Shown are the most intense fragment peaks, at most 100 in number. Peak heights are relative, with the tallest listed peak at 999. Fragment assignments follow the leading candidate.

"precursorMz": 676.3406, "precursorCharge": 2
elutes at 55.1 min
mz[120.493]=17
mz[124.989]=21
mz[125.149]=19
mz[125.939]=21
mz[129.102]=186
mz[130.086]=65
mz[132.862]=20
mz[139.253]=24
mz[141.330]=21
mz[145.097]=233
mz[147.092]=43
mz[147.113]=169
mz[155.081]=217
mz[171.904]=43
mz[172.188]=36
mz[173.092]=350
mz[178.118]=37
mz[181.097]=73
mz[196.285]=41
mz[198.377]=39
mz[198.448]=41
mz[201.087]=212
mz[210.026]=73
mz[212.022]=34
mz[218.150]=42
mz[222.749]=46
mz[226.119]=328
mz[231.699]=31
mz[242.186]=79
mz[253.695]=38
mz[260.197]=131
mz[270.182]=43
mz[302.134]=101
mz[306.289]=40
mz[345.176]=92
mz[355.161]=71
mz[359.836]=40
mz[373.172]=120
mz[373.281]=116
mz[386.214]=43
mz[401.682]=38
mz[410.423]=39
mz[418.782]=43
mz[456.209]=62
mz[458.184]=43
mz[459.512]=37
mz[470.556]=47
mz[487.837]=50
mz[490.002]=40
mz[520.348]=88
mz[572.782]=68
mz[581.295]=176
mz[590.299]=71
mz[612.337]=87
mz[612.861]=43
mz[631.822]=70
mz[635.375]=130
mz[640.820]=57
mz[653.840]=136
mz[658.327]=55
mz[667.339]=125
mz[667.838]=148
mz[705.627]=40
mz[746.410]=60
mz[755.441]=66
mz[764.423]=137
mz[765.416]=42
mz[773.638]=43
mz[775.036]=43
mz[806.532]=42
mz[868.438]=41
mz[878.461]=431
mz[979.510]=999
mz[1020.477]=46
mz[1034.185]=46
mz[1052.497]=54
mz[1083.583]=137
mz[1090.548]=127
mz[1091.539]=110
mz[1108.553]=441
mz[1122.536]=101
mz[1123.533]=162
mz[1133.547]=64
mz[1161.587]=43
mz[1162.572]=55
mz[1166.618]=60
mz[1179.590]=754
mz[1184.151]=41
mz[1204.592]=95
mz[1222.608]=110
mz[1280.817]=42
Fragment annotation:
mz,ion
147.113,y1
260.197,y2
373.281,y3
520.348,y4
635.375,y5
764.423,y6
878.461,y7
979.510,y8
1108.553,y9
1179.590,y10
590.299,y10^2
640.820,y11^2
173.092,b2
373.172,b4
129.102,y1-H2O
130.086,y1-NH3
242.186,y2-H2O
746.410,y6-H2O
1090.548,y9-H2O
1161.587,y10-H2O
1162.572,y10-NH3
581.295,y10-H2O^2
631.822,y11-H2O^2
155.081,b2-H2O
226.119,b3-H2O
355.161,b4-H2O
456.209,b5-H2O
145.097,a2
345.176,a4
667.339,precursor-H2O^2
201.087,int AE
302.134,int TAE
667.838,precursor-H2O^2 isotope
Plausible peptides:
1) ATAETNEDFLLK [0.99]
Mods: none
Chemical formula: C59H94N14O22
Calculated monoisotopic mass: 1350.6667 Da
Precursor error: -0.0 ppm
Share of listed intensity explained: 68%

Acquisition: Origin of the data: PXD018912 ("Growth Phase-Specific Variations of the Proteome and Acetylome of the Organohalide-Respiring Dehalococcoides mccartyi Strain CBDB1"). The analysed material came from Dehalococcoides mccartyi CBDB1. Protein cleavage by trypsin.